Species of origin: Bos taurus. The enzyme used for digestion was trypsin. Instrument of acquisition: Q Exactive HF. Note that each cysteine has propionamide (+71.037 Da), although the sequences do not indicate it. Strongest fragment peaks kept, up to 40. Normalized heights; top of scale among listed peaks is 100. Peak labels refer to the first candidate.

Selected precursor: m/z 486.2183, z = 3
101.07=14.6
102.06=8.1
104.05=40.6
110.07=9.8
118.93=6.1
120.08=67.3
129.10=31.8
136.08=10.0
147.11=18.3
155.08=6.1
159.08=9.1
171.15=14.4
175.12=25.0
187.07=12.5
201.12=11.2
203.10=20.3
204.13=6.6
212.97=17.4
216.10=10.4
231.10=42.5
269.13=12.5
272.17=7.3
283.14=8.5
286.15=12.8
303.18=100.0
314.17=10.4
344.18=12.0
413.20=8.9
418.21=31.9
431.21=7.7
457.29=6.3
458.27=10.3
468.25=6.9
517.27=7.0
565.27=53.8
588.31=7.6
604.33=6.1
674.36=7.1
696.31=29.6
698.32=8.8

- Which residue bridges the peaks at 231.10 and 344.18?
  The distance between the peaks is 113.08, which fits the residue mass of leucine or isoleucine (L/I), 113.08.

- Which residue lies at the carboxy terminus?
  R = arginine.

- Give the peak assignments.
  175.12 y1, 303.18 y2, 418.21 y3, 565.27 y4, 283.14 y4^2+, 696.31 y5, 231.10 b2, 344.18 b3, 431.21 b4, 286.15 y2-NH3, 413.20 b4-H2O, 203.10 a2, 201.12 int. LS, 216.10 int. SQ, 101.07 imm(Q), 102.06 imm(E), 104.05 imm(M), 120.08 imm(F)

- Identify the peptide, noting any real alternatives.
  TELSQSDMFDQR, probability 99%

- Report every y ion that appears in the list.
  y1, y2, y3, y4 and y5.